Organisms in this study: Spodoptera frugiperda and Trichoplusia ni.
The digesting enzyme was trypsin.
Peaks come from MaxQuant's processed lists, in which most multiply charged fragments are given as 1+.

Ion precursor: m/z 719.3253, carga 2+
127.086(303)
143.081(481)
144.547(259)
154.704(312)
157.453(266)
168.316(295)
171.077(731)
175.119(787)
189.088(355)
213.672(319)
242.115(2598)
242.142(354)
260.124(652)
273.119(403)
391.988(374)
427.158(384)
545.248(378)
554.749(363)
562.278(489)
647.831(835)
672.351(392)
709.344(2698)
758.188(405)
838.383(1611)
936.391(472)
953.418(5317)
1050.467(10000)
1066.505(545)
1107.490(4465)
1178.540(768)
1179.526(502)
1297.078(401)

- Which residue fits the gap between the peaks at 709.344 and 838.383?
  The match is glutamate (E): gap 129.039, residue mass 129.043.

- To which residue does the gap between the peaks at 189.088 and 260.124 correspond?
  They sit 71.036 apart, and that matches alanine (A) (residue mass 71.037).

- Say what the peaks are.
  * 175.119 = y1 +R
* 562.278 = y4 +C[Carbamidomethyl]NI
* 709.344 = y5 +F
* 838.383 = y6 +E
* 953.418 = y7 +N[Deamidated]
* 1050.467 = y8 +P
* 1107.490 = y9 +G
* 1178.540 = y10 +A
* 189.088 = b2 +ST
* 260.124 = b3 +A
* 545.248 = y4-NH3
* 936.391 = y7-NH3
* 171.077 = b2-H2O
* 242.115 = b3-H2O
* 143.081 = AA internal

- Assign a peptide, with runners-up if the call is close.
  * STAAGPN[Deamidated]EFC[Carbamidomethyl]NIR 99%

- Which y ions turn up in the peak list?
  y1, y4, y5, y6, y7, y8, y9 and y10.